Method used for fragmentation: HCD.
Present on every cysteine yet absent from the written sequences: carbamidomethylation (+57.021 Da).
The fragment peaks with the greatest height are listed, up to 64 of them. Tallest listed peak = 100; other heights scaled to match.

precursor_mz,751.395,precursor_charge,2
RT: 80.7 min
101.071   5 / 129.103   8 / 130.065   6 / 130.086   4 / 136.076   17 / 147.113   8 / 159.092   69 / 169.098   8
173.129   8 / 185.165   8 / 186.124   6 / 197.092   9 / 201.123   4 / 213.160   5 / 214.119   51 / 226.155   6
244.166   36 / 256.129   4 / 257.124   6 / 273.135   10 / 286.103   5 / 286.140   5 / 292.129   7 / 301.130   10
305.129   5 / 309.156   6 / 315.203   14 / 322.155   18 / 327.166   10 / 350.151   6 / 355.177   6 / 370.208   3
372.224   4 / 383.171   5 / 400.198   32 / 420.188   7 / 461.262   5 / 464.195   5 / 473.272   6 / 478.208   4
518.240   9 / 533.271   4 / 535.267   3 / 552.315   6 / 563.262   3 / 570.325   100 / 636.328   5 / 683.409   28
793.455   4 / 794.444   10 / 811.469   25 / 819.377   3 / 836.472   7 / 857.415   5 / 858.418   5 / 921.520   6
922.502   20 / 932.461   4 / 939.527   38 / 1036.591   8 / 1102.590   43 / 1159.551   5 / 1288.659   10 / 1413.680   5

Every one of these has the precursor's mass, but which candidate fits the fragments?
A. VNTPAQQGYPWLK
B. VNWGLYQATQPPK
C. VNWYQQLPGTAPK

C fits best. Matched b and y ions per candidate: 3 for A, 8 for B and 15 for C.

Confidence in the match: confident
Ion assignments:
570.325: y6
159.092: imm W
214.119: b2
1102.590: y10
939.527: y9
244.166: y2
400.198: b3
683.409: y7
811.469: y8
922.502: y9-NH3
322.155: int(WY-CO)
136.076: imm Y
315.203: y3
273.135: int(NW-CO)
327.166: int(PGTA)
794.444: y8-NH3
1288.659: y11
301.130: int(NW)
197.092: b2-NH3
129.103: y1-H2O
147.113: y1
169.098: int(AP)
292.129: int(YQ)
420.188: int(YQQ)
350.151: int(WY)
186.124: a2
473.272: y5
257.124: int(QQ)
921.520: y9-H2O
552.315: y6-H2O
226.155: y2-H2O
636.328: y11-NH3(2+)
461.262: y9-H2O(2+)
101.071: imm Q
383.171: b3-NH3
464.195: int(NWY)
478.208: int(WYQ)
533.271: int(YQQL)
130.086: y1-NH3
932.461: b7
256.129: int(PGT)
793.455: y8-H2O
819.377: b6
370.208: int(QQL)
563.262: b4
535.267: a4